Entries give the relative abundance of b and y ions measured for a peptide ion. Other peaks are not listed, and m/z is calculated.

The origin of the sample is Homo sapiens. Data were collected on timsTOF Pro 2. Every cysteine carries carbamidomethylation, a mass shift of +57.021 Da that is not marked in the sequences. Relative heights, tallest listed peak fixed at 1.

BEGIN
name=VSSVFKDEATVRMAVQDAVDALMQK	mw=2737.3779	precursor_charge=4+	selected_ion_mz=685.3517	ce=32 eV
ProductMz	Int.	Annotation
275.171	0.196	y2
406.212	0.216	y3
519.296	0.196	y4
520.277	0.415	b5
559.779	0.225	y10 2+
590.333	0.654	y5
660.351	0.431	b12 2+
705.360	1.000	y6
725.872	0.389	b13 2+
761.390	0.487	b14 2+
763.398	0.242	b7
804.428	0.268	y7
810.924	0.487	b15 2+
874.954	0.415	b16 2+
875.466	0.258	y8
888.461	0.304	y16 2+
892.441	0.258	b8
932.467	0.379	b17 2+
963.478	0.127	b9
967.986	0.431	b18 2+
990.492	0.190	y9
1017.520	0.274	b19 2+
1064.526	0.212	b10
1110.062	0.193	y20 2+
1110.552	0.350	b21 2+
1233.130	0.271	y22 2+
END

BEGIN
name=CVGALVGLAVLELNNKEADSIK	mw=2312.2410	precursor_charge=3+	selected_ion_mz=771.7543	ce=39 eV
ProductMz	Int.	Annotation
260.106	0.480	b2
317.128	0.539	b3
388.165	0.563	b4
462.256	0.558	y4
501.249	0.359	b5
533.293	0.447	y5
662.336	0.340	y6
770.423	0.160	b8
772.420	0.369	y14 2+
857.473	1.000	y16 2+
904.473	0.296	y8
907.007	0.597	y17 2+
963.549	0.364	y18 2+
999.068	0.286	y19 2+
1018.516	0.170	y9
1027.578	0.612	y20 2+
1131.600	0.044	y10
1260.643	0.204	y11
1373.727	0.170	y12
1472.796	0.223	y13
1543.833	0.209	y14
END

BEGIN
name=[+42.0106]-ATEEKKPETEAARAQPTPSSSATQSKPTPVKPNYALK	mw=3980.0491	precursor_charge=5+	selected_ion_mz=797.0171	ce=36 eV
ProductMz	Int.	Annotation
353.200	0.647	y6 2+
473.188	0.280	b4
494.297	0.390	y4
515.308	0.449	y9 2+
614.358	0.587	y11 2+
664.322	0.693	b12 2+
678.406	0.514	y12 2+
705.393	0.362	y6
721.922	0.417	y13 2+
729.378	0.684	b6
742.373	0.537	b13 2+
777.892	0.381	b14 2+
785.951	1.000	y14 2+
833.488	0.642	y7
836.475	0.449	y15 2+
841.921	0.527	b15 2+
871.994	0.243	y16 2+
915.510	0.569	y17 2+
932.556	0.353	y8
940.971	0.771	b17 2+
959.026	0.436	y18 2+
1002.542	0.335	y19 2+
1029.609	0.261	y9
1033.013	0.550	b19 2+
1051.068	0.624	y20 2+
1076.529	0.385	b20 2+
1120.046	0.303	b21 2+
1155.564	0.321	b22 2+
1227.710	0.367	y11
1249.666	0.303	y24 2+
1270.117	0.261	b24 2+
END

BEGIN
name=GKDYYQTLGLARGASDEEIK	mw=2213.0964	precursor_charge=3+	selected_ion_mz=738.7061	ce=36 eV
ProductMz	Int.	Annotation
260.197	0.559	y2
301.151	0.173	b3
389.239	0.467	y3
424.703	0.769	y8 2+
464.214	0.334	b4
518.282	0.338	y4
538.273	0.423	y10 2+
594.815	0.132	y11 2+
623.325	0.382	y12 2+
627.277	0.566	b5
679.867	0.574	y13 2+
683.859	0.463	b12 2+
720.341	0.342	y6
730.391	0.629	y14 2+
747.889	0.375	b14 2+
755.336	0.184	b6
794.420	0.485	y15 2+
848.400	0.191	y8
875.952	0.864	y16 2+
957.484	0.419	y17 2+
969.468	0.074	b8
977.961	0.636	b18 2+
1014.997	1.000	y18 2+
1026.489	0.257	b9
1034.503	0.434	b19 2+
1075.538	0.250	y10
1245.643	0.195	y12
1423.733	0.033	b13
END

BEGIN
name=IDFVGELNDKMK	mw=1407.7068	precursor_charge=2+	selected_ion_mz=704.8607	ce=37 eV
ProductMz	Int.	Annotation
229.118	0.259	b2
376.187	1.000	b3
406.248	0.248	y3
475.255	0.214	b4
532.277	0.361	b5
635.318	0.307	y5
661.319	0.175	b6
748.402	0.293	y6
774.403	0.135	b7
877.445	0.144	y7
934.466	0.701	y8
1033.535	0.346	y9
1180.603	0.104	y10
1262.609	0.110	b11
1295.630	0.113	y11
END

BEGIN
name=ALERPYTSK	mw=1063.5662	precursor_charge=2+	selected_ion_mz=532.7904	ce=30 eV
ProductMz	Int.	Annotation
234.145	0.260	y2
314.171	0.130	b3
335.193	0.578	y3
470.272	0.531	b4
567.325	0.648	b5
595.309	0.402	y5
730.388	0.485	b6
751.410	0.444	y6
831.436	0.402	b7
880.452	0.862	y7
918.468	1.000	b8
993.536	0.038	y8
END

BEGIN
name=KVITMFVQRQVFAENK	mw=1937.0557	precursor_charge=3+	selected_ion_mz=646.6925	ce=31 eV
ProductMz	Int.	Annotation
231.121	0.354	y4 2+
261.156	0.461	y2
341.255	0.420	b3
461.235	0.432	y4
496.270	0.667	y8 2+
552.323	0.564	b9 2+
560.299	0.037	y9 2+
608.304	0.226	y5
609.833	0.329	y10 2+
616.353	0.251	b10 2+
665.887	0.531	b11 2+
683.367	0.391	y11 2+
720.411	0.226	b6
739.421	0.597	b12 2+
748.888	0.358	y12 2+
774.940	0.354	b13 2+
799.411	0.959	y13 2+
819.480	0.243	b7
835.431	0.202	y7
839.461	0.362	b14 2+
855.953	1.000	y14 2+
896.482	0.560	b15 2+
905.488	0.510	y15 2+
947.538	0.263	b8
1477.835	0.226	b12
END

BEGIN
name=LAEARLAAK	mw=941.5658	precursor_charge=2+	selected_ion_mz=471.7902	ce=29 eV
ProductMz	Int.	Annotation
314.171	0.385	b3
541.309	0.678	b5
558.372	0.429	y5
629.409	0.542	y6
654.393	0.298	b6
725.430	0.595	b7
758.452	1.000	y7
796.468	0.532	b8
829.489	0.273	y8
END

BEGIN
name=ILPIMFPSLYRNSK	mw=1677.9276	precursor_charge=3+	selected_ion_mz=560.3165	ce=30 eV
ProductMz	Int.	Annotation
227.175	0.667	b2
324.228	0.601	b3
482.764	0.649	y8 2+
504.289	0.333	y4
556.298	0.667	y9 2+
621.819	1.000	y10 2+
667.352	0.375	y5
678.361	0.595	y11 2+
726.887	0.798	y12 2+
780.436	0.435	y6
783.429	0.274	y13 2+
867.468	0.750	y7
964.521	0.488	y8
1111.589	0.655	y9
1242.630	0.399	y10
END